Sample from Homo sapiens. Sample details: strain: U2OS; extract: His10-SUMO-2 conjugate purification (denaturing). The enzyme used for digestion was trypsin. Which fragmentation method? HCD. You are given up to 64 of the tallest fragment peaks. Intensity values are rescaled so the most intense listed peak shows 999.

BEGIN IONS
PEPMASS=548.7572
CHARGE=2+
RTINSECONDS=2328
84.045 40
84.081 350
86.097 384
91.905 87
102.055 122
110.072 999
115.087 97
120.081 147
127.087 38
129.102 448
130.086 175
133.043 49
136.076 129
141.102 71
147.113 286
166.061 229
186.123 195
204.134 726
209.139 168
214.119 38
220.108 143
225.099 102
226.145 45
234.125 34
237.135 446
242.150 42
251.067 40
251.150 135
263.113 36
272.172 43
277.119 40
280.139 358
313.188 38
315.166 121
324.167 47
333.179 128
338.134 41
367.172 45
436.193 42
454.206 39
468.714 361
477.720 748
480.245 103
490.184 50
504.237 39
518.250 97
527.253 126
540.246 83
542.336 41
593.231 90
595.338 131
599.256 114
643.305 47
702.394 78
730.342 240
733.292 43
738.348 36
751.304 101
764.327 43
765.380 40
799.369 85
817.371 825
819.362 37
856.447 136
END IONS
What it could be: {"(+43.01)-VHSSYFEGK": "confident, 99%"}
Modified residues: carbamylation on the N-terminus
Formula: C49H69N13O16
Monoisotopic mass: 1095.4985 Da
Explained intensity: 70%
Protein match: IQ motif and SEC7 domain-containing protein 1 (IQSEC1, Q6DN90)
Location: 187-195
Protein's organism: Homo sapiens
Residues whose order the peaks leave open: none
Matched peaks: {"imm(E-H2O)": 84.05, "imm(K-NH3)": 84.08, "imm(E)": 102.06, "imm(H)": 110.07, "a1": 115.09, "imm(F)": 120.08, "y1-H2O": 129.10, "y1-NH3": 130.09, "imm(Y)": 136.08, "y1": 147.11, "y2-H2O": 186.12, "y2": 204.13, "internal HS": 225.10, "internal FE": 277.12, "b2": 280.14, "y3-H2O": 315.17, "y3": 333.18, "internal SSY": 338.13, "b3": 367.17, "b4-H2O": 436.19, "b4": 454.21, "y8-H2O++": 468.71, "y8++": 477.72, "y4": 480.25, "parent-NH3++": 540.25, "b5-H2O": 599.26, "y5": 643.31, "y6": 730.34, "b6": 764.33, "y7-H2O": 799.37, "y7": 817.37}